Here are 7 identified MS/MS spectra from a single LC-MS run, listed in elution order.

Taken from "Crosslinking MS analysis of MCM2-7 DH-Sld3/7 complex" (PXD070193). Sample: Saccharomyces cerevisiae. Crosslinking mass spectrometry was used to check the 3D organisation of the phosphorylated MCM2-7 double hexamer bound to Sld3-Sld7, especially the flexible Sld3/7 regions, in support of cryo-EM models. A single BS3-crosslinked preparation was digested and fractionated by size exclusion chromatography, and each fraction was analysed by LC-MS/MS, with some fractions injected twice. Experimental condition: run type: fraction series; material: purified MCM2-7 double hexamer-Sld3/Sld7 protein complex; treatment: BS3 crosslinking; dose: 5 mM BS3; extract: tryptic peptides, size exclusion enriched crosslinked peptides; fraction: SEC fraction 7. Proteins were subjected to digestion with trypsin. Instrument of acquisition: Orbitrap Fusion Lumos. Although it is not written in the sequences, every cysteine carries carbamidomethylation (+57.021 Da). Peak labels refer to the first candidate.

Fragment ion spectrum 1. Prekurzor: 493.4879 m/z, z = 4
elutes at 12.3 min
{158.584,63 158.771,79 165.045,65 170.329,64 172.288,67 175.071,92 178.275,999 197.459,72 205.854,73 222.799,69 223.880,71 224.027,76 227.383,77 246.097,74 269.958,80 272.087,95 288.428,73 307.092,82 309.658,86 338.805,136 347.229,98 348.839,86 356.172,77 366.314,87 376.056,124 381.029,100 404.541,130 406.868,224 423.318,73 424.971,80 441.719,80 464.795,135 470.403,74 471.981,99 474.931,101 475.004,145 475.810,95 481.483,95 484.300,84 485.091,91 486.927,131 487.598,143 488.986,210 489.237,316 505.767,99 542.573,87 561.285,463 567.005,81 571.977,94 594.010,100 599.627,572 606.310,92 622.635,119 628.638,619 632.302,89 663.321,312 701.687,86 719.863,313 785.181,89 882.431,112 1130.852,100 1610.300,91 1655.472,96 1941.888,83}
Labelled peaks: 347.229 is y3 | 882.431 is y8 | 441.719 is y8^2 | 505.767 is y9^2 | 663.321 is y12^2 | 719.863 is y13^2 | 561.285 is y15^3 | 599.627 is y16^3 | 628.638 is y17^3 | 175.071 is b2 | 356.172 is y6-17^2 | 272.087 is b3-18 | 488.986 is precursor-18^4 | 489.237 is precursor-17^4
Peptide candidates:
  SSDDKIDAEKGPHDELSK - fairly confident, 90%

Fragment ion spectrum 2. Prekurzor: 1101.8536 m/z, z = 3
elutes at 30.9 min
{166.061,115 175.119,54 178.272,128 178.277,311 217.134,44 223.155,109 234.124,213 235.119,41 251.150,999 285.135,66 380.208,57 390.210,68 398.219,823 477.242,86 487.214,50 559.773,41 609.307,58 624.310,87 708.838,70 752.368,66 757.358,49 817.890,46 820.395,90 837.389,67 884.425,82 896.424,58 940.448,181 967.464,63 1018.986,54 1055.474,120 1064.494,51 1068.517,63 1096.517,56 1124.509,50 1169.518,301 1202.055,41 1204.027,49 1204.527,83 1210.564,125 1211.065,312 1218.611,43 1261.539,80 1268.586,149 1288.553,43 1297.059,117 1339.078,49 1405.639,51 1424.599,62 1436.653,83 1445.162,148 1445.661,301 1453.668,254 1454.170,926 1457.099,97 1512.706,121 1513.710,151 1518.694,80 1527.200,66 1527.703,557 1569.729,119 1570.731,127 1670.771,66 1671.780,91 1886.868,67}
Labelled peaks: 175.119 is y1 | 390.210 is y3 | 477.242 is y4 | 624.310 is y5 | 752.368 is y6 | 940.448 is y8 | 1055.474 is y9 | 1169.518 is y10 | 1268.586 is y11 | 1512.706 is y13 | 1569.729 is y14 | 1670.771 is y15 | 1210.564 is y22^2 | 1453.668 is y27^2 | 1527.200 is y28^2 | 251.150 is b2 | 398.219 is b3 | 884.425 is b8 | 559.773 is b10^2 | 609.307 is b11^2 | 896.424 is b17^2 | 1202.055 is y22-17^2 | 1445.162 is y27-17^2 | 1518.694 is y28-17^2 | 380.208 is b3-18 | 1405.639 is b26-17^2 | 223.155 is a2 | 235.119 is int PH | 285.135 is int HF | 487.214 is int PSSSQ | 1211.065 is y22^2 13C | 1445.661 is y27-17^2 13C | 1513.710 is y13 13C | 1570.731 is y14 13C | 1671.780 is y15 13C
Peptide candidates:
  LHFPSSSQPHVSNSQTGPFVNDSTQFSSQR - confident, 99%

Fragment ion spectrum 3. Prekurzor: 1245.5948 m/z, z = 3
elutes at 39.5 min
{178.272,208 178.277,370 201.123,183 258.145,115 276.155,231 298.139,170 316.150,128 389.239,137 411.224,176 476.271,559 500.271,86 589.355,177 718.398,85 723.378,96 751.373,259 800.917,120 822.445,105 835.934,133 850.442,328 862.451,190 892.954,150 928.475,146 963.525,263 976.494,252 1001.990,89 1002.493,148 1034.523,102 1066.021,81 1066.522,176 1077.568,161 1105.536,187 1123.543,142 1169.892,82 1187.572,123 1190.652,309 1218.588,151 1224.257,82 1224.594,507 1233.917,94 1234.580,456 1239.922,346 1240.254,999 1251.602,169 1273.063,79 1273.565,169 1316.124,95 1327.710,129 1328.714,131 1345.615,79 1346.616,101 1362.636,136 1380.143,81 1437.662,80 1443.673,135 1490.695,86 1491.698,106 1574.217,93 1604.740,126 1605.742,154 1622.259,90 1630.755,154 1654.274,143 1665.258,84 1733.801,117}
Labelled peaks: 276.155 is y2 | 389.239 is y3 | 476.271 is y4 | 589.355 is y5 | 718.398 is y6 | 862.451 is y8 | 976.494 is y9 | 1105.536 is y10 | 1234.580 is y11 | 1362.636 is y12 | 1490.695 is y13 | 1604.740 is y14 | 1273.063 is y23^2 | 316.150 is b3 | 500.271 is b5 | 751.373 is b7 | 850.442 is b8 | 963.525 is b9 | 1077.568 is b10 | 1190.652 is b11 | 1327.710 is b12 | 835.934 is b16^2 | 892.954 is b17^2 | 928.475 is b18^2 | 1001.990 is b19^2 | 1066.021 is b20^2 | 1380.143 is b25^2 | 258.145 is y2-18 | 1345.615 is y12-17 | 298.139 is b3-18 | 411.224 is b4-18 | 1665.258 is b31-17^2 | 201.123 is a2 | 723.378 is a7 | 822.445 is a8 | 1224.257 is precursor-64^3 | 1239.922 is precursor-17^3 | 1002.493 is b19^2 13C | 1066.522 is b20^2 13C | 1240.254 is precursor-17^3 13C | 1273.565 is y23^2 13C | 1328.714 is b12 13C | 1346.616 is y12-17 13C | 1491.698 is y13 13C | 1605.742 is y14 13C
Peptide candidates:
  DISIANHVINIHTGNANAM(+15.99)QNQQEENGSEISIEK - confident, 99%

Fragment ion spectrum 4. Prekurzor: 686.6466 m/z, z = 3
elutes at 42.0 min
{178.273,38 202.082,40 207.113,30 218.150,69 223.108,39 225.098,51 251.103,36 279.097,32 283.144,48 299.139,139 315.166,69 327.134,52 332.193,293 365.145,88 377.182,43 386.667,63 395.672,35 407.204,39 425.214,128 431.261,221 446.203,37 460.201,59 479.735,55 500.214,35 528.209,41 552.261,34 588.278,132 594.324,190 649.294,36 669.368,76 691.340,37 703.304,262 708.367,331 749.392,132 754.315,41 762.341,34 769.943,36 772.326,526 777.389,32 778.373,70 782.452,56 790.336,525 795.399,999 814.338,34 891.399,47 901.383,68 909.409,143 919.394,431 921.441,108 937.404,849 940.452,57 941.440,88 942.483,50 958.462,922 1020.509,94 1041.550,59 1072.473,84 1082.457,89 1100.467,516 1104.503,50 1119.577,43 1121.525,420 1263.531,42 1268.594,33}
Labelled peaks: 218.150 is y2 | 332.193 is y3 | 431.261 is y4 | 594.324 is y5 | 708.367 is y6 | 795.399 is y7 | 958.462 is y8 | 479.735 is y8^2 | 1121.525 is y9 | 1268.594 is y10 | 225.098 is b2 | 425.214 is b4 | 588.278 is b5 | 703.304 is b6 | 790.336 is b7 | 395.672 is b7^2 | 937.404 is b8 | 1100.467 is b9 | 1263.531 is b10 | 814.338 is b13^2 | 315.166 is y3-17 | 691.340 is y6-17 | 777.389 is y7-18 | 778.373 is y7-17 | 940.452 is y8-18 | 941.440 is y8-17 | 1104.503 is y9-17 | 552.261 is y9-18^2 | 407.204 is b4-18 | 772.326 is b7-18 | 386.667 is b7-18^2 | 919.394 is b8-18 | 460.201 is b8-18^2 | 1082.457 is b9-18 | 762.341 is a7 | 909.409 is a8 | 1072.473 is a9 | 202.082 is int SN | 223.108 is int YS-28 | 251.103 is int YS | 279.097 is int YD | 299.139 is int YY-28 | 327.134 is int YY | 365.145 is int YSN | 377.182 is int NYV | 528.209 is int YYSN
Peptide candidates:
  HSSLYDSFYYSNYVNAK - confident, 99%

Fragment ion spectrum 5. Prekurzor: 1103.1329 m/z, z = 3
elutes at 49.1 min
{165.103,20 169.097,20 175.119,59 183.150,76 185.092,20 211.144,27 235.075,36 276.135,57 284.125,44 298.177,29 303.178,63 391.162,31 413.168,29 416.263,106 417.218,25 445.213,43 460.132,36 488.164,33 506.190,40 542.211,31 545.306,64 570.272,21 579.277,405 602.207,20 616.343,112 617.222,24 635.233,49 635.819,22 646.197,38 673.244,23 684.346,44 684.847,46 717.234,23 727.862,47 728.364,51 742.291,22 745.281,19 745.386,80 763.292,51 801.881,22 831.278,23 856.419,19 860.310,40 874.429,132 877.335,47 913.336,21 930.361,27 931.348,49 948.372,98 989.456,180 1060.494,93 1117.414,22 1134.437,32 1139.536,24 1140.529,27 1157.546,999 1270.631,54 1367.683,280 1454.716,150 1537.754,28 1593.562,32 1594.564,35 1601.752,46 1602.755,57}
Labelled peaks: 175.119 is y1 | 303.178 is y2 | 416.263 is y3 | 545.306 is y4 | 616.343 is y5 | 745.386 is y6 | 874.429 is y7 | 989.456 is y8 | 1060.494 is y9 | 1157.546 is y10 | 579.277 is y10^2 | 1270.631 is y11 | 635.819 is y11^2 | 1367.683 is y12 | 684.346 is y12^2 | 1454.716 is y13 | 727.862 is y13^2 | 1601.752 is y14 | 276.135 is b2 | 391.162 is b3 | 506.190 is b4 | 635.233 is b5 | 763.292 is b6 | 877.335 is b7 | 948.372 is b8 | 1134.437 is b10 | 1593.562 is b14 | 728.364 is y6-17 | 856.419 is y7-18 | 1139.536 is y10-18 | 1140.529 is y10-17 | 570.272 is y10-18^2 | 1537.754 is y14-64 | 617.222 is b5-18 | 745.281 is b6-18 | 860.310 is b7-17 | 930.361 is b8-18 | 931.348 is b8-17 | 1117.414 is b10-17 | 169.097 is int PA | 183.150 is int PL-28 | 185.092 is int SP | 211.144 is int PL | 235.075 is int M(+15.99)S | 284.125 is int PAD | 298.177 is int SPL | 413.168 is int PADE | 445.213 is int IM(+15.99)SP | 460.132 is int DDND | 488.164 is int QDDE | 542.211 is int PADEE | 684.847 is y12^2 13C | 1594.564 is b14 13C | 1602.755 is y14 13C
Peptide candidates:
  FQDDEQNAGEDDNDIM(+15.99)SPLPADEEAELQR - confident, 99%

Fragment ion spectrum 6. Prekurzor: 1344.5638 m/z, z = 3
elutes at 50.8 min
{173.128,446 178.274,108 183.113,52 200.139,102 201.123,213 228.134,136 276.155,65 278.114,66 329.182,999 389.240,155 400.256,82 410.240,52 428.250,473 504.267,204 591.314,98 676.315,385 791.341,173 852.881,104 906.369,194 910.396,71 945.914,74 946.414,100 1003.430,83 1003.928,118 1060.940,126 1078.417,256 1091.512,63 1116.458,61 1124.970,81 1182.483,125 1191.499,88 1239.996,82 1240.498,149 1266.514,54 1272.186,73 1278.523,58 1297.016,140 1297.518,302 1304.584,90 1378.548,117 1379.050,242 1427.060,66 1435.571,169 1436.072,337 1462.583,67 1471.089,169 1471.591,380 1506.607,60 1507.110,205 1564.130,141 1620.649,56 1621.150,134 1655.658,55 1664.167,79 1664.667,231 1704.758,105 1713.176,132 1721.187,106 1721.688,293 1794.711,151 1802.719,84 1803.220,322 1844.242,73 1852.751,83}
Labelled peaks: 276.155 is y2 | 389.240 is y3 | 504.267 is y4 | 676.315 is y6 | 791.341 is y7 | 906.369 is y8 | 1078.417 is y10 | 1191.499 is y11 | 1304.584 is y12 | 1704.758 is y15 | 852.881 is y15^2 | 910.396 is y16^2 | 945.914 is y17^2 | 1003.430 is y18^2 | 1060.940 is y19^2 | 1124.970 is y20^2 | 1182.483 is y21^2 | 1239.996 is y22^2 | 1297.016 is y23^2 | 1378.548 is y24^2 | 1435.571 is y25^2 | 1471.089 is y26^2 | 1506.607 is y27^2 | 1620.649 is y29^2 | 1664.167 is y30^2 | 1721.187 is y31^2 | 1802.719 is y32^2 | 201.123 is b2 | 329.182 is b3 | 428.250 is b4 | 591.314 is b5 | 1091.512 is b10 | 1116.458 is y20-17^2 | 1427.060 is y25-17^2 | 1462.583 is y26-17^2 | 1655.658 is y30-17^2 | 183.113 is b2-18 | 410.240 is b4-18 | 173.128 is a2 | 400.256 is a4 | 200.139 is int QV-28 | 228.134 is int QV | 278.114 is int YN | 946.414 is y17^2 13C | 1003.928 is y18^2 13C | 1240.498 is y22^2 13C | 1297.518 is y23^2 13C | 1379.050 is y24^2 13C | 1436.072 is y25^2 13C | 1471.591 is y26^2 13C | 1507.110 is y27^2 13C | 1621.150 is y29^2 13C | 1664.667 is y30^2 13C | 1721.688 is y31^2 13C | 1803.220 is y32^2 13C
Peptide candidates:
  SIQVYNSNNAANYNDDQDDADERDLLGDDDGDDLEK - confident, 99%

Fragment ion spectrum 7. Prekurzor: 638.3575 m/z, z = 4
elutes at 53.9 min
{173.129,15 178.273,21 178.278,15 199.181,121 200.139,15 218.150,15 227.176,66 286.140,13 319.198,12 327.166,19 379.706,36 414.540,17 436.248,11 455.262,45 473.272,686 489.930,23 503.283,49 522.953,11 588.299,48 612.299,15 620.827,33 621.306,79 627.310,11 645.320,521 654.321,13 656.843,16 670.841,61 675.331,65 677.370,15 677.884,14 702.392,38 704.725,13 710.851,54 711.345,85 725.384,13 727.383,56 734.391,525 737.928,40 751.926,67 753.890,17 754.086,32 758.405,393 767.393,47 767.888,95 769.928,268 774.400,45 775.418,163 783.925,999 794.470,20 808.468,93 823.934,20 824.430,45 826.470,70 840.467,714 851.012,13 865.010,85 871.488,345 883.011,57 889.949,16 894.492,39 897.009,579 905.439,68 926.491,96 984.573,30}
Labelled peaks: 218.150 is y2 | 319.198 is y3 | 473.272 is y5 | 588.299 is y6 | 645.320 is y7 | 758.405 is y8 | 379.706 is y8^2 | 871.488 is y9 | 436.248 is y9^2 | 984.573 is y10 | 704.725 is y20^3 | 775.418 is y22^3 | 227.176 is b2 | 620.827 is b11^2 | 677.370 is b12^2 | 734.391 is b13^2 | 489.930 is b13^3 | 783.925 is b14^2 | 522.953 is b14^3 | 840.467 is b15^2 | 897.009 is b16^2 | 200.139 is y2-18 | 455.262 is y5-18 | 286.140 is y6-17^2 | 627.310 is y7-18 | 894.492 is b8-18 | 725.384 is b13-18^2 | 199.181 is a2 | 327.166 is int PGTA
Peptide candidates:
  ILPDGM(+15.99)RLRGDINVLLLGDPGTAK - confident, 99%